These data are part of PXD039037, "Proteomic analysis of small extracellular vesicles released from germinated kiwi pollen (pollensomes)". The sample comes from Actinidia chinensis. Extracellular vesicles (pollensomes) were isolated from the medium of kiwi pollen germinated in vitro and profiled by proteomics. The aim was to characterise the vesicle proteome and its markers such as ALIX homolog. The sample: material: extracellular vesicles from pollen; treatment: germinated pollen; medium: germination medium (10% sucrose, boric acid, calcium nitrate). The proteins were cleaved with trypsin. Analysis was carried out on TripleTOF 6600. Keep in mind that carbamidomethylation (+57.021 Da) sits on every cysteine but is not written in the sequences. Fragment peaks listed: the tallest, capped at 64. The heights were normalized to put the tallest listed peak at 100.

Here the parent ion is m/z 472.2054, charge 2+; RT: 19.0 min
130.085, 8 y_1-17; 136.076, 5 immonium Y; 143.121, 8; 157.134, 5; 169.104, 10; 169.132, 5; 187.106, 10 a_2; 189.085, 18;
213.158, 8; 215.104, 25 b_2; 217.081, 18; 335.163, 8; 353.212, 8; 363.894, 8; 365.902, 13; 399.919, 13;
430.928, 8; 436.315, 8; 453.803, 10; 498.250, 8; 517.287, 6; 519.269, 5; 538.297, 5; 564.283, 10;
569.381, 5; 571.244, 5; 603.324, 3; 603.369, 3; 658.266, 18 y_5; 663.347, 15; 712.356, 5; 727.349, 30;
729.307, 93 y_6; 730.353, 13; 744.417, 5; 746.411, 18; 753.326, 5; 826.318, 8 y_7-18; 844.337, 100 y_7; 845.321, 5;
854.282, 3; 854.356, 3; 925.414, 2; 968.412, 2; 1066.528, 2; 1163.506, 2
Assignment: VDACYGMK
Estimated probability: 0.90
Chemical formula: C39H62N10O13S2
Theoretical neutral mass: 942.3939 Da
From protein: Protein DJ-1 B like (CEY00_Acc19129, A0A2R6QCK7)
Protein's organism: Actinidia chinensis
Measured neutral mass: 942.396 Da